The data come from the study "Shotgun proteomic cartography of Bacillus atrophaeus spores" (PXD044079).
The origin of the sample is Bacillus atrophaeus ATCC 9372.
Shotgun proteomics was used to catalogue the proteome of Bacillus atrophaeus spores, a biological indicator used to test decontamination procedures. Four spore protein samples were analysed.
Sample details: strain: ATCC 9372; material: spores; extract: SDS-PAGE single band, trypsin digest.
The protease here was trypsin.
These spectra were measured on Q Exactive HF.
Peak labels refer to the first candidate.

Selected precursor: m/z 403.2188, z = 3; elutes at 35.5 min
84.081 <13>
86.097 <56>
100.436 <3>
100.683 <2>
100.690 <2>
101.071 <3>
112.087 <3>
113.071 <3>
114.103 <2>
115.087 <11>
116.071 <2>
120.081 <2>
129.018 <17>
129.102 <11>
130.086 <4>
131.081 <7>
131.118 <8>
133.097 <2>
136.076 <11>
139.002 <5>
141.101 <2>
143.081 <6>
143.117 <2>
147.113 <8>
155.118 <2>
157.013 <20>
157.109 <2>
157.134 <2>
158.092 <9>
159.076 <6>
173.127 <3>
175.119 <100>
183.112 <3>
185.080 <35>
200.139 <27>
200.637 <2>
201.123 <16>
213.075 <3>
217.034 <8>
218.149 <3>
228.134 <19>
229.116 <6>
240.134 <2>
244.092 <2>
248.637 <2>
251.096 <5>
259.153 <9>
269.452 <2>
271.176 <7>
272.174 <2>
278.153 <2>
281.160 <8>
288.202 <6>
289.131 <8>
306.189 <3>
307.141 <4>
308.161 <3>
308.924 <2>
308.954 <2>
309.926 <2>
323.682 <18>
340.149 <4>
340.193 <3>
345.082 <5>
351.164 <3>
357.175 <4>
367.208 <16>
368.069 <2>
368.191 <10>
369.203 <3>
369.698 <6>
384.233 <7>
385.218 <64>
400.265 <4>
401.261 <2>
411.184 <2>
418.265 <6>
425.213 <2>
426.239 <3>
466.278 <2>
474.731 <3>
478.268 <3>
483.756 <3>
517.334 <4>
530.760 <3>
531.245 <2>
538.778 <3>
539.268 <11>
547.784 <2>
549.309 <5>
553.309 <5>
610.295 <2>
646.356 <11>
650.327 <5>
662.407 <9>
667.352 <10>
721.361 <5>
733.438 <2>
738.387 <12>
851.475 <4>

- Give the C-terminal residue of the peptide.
  The residue is lysine (K).

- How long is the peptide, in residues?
  A total of 10 residues.

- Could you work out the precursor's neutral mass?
  A neutral mass of 1206.635 Da follows from (m/z − 1.00728) × 3.

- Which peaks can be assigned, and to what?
  86.10 [imm. L/I], 84.08 [imm. K-NH3], 738.39 [y6+], 539.27 [y9-NH3++], 136.08 [imm. Y], 129.10 [y1-H2O+], 667.35 [y5+], 147.11 [y1+], 369.70 [y6++], 553.31 [y4+], 650.33 [y5-NH3+], 721.36 [y6-NH3+], 357.18 [b3+], 340.15 [b3-NH3+], 130.09 [y1-NH3+], 851.48 [y7+], 112.09 [imm. R-NH3], 538.78 [y9-H2O++], 426.24 [y7++], 101.07 [imm. Q], 483.76 [y8++], 547.78 [y9++], 466.28 [y3+]

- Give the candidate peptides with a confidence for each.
  LQDLANSYRK (0.99)

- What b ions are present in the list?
  b3.

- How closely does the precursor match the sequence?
  Calc. m/z 403.2192, error -0.9 ppm.

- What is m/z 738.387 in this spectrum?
  The ion y6+ gives the peak at m/z 738.387; it corresponds to the last 6 residues (ANSYRK), charge 1+.

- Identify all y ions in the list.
  y1, y3, y4, y5, y6, y7, y8 and y9.